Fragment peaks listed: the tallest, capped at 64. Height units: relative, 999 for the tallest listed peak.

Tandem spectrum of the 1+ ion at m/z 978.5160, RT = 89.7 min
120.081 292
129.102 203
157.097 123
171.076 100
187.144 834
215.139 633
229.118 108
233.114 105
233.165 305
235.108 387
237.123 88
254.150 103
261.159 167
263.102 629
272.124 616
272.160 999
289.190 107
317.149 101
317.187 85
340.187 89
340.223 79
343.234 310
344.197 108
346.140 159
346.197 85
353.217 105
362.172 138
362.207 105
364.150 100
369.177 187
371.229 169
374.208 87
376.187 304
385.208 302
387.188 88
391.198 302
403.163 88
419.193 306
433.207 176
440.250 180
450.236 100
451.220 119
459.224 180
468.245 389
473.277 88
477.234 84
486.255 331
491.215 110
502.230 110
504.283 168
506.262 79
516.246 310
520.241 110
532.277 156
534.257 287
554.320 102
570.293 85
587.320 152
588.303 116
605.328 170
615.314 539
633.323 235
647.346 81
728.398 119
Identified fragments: 233.114 -> y2 +DV; 346.197 -> y3 +I; 215.139 -> b2 +TL; 272.160 -> b3 +G; 371.229 -> b4 +V; 486.255 -> b5 +D; 633.323 -> b6 +F; 353.217 -> b4-H2O; 468.245 -> b5-H2O; 615.314 -> b6-H2O; 728.398 -> b7-H2O; 187.144 -> a2; 343.234 -> a4; 605.328 -> a6; 272.124 -> int(GVD); 362.172 -> int(VDF); 376.187 -> int(DFI); 385.208 -> int(LGVD); 419.193 -> int(GVDF); 491.215 -> int(DFID); 120.081 -> immonium F
Best hit: TLGVDFIDV (99%)
Formula: C45H71N9O15 | Precursor mass error: +1.8 ppm | Matched intensity: 52% | Bonds covered: 6 of 8 | Protein match: Carbamoyl-phosphate synthase [ammonia], mitochondrial (CPS1, P31327) | Organism: Homo sapiens

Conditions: Derived from Homo sapiens. Recorded for this sample: extract: HLA-I bound peptides (immunoprecipitation). No enzymatic digestion preceded the measurement of these peptides. The instrument in this experiment was Orbitrap Fusion Lumos; ions were fragmented by HCD.